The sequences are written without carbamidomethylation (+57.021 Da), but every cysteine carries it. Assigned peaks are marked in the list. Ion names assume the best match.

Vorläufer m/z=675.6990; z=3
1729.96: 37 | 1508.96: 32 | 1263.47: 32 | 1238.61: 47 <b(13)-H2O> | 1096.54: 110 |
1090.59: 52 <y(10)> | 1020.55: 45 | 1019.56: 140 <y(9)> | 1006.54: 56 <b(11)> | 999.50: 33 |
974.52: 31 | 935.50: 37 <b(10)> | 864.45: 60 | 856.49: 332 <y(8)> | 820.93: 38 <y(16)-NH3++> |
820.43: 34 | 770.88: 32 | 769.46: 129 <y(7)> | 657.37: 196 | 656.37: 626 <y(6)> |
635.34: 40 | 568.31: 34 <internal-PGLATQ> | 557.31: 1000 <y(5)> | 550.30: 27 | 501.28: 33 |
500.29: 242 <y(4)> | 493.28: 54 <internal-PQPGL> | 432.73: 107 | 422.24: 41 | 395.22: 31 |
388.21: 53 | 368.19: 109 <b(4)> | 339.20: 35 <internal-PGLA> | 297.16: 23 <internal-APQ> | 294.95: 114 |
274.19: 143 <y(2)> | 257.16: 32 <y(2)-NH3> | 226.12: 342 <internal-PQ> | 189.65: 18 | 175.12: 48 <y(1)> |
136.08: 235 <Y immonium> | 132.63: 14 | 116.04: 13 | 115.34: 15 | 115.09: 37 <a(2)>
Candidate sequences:
1. AAPQPGLATQAYSLVGPEVR, near certain
Molecular formula: C90H145N25O28
Precursor mass error: +3.0 ppm
Share of listed intensity explained: 77%
Cleavages seen: 10 of 19
From protein: CXADR-like membrane protein (CLMP, Q9H6B4)
Taxon: Homo sapiens
Precursor neutral mass: 2024.075 Da
Order not fixed by the main ion series: A1-Q4, P5-Q10, P17-E18

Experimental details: Organism: Homo sapiens. Fragmentation mode: HCD.